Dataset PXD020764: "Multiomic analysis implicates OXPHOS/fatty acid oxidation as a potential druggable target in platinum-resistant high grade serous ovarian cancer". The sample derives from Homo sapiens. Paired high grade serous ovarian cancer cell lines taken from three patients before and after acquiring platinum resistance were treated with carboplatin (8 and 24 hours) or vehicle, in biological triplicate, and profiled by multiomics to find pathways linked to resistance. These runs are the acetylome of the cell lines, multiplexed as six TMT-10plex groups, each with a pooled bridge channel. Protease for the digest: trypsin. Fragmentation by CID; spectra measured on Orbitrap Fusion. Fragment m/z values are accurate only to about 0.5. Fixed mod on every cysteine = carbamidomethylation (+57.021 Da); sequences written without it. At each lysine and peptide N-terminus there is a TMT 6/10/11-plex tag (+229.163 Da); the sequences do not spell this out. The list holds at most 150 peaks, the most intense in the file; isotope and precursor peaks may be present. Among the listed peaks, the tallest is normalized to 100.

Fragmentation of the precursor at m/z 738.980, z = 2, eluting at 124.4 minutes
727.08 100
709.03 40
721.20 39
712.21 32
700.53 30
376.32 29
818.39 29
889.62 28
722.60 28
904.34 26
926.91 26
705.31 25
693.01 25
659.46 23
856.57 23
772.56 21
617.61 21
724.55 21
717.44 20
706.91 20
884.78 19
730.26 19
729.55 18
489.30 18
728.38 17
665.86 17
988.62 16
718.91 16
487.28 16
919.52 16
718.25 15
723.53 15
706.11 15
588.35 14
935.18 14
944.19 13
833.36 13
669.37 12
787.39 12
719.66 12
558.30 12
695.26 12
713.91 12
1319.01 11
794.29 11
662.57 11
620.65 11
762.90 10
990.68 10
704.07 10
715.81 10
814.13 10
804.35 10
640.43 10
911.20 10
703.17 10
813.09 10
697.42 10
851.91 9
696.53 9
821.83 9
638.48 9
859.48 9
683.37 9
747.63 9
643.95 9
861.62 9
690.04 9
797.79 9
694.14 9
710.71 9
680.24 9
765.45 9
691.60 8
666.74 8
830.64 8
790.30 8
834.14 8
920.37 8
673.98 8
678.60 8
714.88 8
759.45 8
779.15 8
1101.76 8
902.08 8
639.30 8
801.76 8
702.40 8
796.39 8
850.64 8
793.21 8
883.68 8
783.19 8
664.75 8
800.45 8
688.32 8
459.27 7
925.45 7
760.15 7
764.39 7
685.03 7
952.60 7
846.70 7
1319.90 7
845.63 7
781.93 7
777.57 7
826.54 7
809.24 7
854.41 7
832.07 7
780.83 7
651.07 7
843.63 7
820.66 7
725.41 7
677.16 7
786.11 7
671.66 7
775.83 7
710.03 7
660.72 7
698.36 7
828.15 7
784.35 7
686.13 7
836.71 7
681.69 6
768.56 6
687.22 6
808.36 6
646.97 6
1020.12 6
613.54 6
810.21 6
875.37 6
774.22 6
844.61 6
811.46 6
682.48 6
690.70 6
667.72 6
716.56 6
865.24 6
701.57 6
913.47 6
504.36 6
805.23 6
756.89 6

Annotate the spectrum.
y(1)	376.32
a(3)	459.27
b(3)	487.28
y(2)	489.30
b(4)	558.30
y(3)	588.35
y(4)	659.46
b(5)	705.31
precursor-H2O++	730.26
y(5)	772.56
b(6)-H2O	800.45
b(6)	818.39
b(7)	889.62
y(6)	919.52
y(6) iso1	920.37
b(8)	988.62
y(7)	990.68
b(9)	1101.76

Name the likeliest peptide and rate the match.
SGLAFLAVIK
Assignment confidence: secure

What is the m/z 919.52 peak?
For m/z 919.52, the assignment is y(6): the last 6 residues (FLAVIK), charge 1+.